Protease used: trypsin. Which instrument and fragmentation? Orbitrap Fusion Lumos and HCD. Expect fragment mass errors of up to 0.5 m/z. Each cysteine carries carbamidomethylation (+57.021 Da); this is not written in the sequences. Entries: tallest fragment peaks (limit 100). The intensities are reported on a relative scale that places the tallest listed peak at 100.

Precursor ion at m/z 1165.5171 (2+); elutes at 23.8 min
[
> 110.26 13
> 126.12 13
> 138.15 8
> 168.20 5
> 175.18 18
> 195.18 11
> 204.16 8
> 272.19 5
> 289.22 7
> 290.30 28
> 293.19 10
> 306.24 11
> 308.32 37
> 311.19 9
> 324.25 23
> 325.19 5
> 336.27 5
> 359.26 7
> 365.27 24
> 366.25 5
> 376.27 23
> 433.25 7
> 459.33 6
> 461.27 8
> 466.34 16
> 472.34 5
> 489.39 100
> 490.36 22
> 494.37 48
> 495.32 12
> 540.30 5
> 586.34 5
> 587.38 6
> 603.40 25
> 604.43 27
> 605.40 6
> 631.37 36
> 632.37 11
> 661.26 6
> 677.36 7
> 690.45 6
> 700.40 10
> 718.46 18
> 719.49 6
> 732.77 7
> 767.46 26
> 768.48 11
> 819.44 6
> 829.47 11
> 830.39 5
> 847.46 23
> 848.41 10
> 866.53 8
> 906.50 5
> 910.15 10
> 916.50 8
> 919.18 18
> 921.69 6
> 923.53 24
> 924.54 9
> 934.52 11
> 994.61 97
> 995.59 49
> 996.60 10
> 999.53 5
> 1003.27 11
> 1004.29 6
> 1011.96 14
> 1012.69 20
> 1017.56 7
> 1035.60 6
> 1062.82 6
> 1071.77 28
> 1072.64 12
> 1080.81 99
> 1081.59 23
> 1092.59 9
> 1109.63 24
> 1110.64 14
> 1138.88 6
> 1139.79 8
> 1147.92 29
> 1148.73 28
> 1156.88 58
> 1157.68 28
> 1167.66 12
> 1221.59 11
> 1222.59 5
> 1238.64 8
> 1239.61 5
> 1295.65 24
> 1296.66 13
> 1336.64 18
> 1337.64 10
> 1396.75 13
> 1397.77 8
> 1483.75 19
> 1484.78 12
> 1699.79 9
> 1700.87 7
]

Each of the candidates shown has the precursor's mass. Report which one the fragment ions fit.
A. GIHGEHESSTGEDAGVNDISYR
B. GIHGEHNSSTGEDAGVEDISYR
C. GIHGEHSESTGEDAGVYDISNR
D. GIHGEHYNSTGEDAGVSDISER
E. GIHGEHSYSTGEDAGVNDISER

GIHGEHSESTGEDAGVYDISNR, candidate C. How many b and y ions does each candidate match? 26 for A, 12 for B, 31 for C, 12 for D and 10 for E.

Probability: 0.99
Matched peaks: 110.26 imm H, 175.18 y1, 272.19 y2-NH3, 289.22 y2, 290.30 b3-H2O, 308.32 b3, 359.26 y3-NH3, 365.27 b4, 366.25 b4 iso1, 376.27 y3, 466.34 a5, 472.34 y4-NH3, 489.39 y4, 490.36 y4 iso1, 494.37 b5, 495.32 b5 iso1, 586.34 y5-H2O, 587.38 y5-NH3, 603.40 a6, 604.43 y5, 605.40 y5 iso1, 631.37 b6, 632.37 b6 iso1, 690.45 a7, 700.40 b7-H2O, 718.46 b7, 719.49 b7 iso1, 767.46 y6, 768.48 y6 iso1, 819.44 a8, 829.47 b8-H2O, 847.46 b8, 848.41 b8 iso1, 866.53 y7, 910.15 y17-H2O++, 916.50 b9-H2O, 919.18 y17++, 923.53 y8, 924.54 y8 iso1, 934.52 b9, 994.61 y9, 995.59 y9 iso1, 1011.96 y19++, 1017.56 b10-H2O, 1035.60 b10, 1080.81 y20++, 1092.59 b11, 1109.63 y10, 1110.64 y10 iso1, 1156.88 prec-H2O++, 1221.59 b12, 1222.59 b12 iso1, 1238.64 y11, 1239.61 y11 iso1, 1295.65 y12, 1296.66 y12 iso1, 1336.64 b13, 1337.64 b13 iso1, 1396.75 y13, 1397.77 y13 iso1, 1483.75 y14, 1484.78 y14 iso1, 1699.79 y16, 1700.87 y16 iso1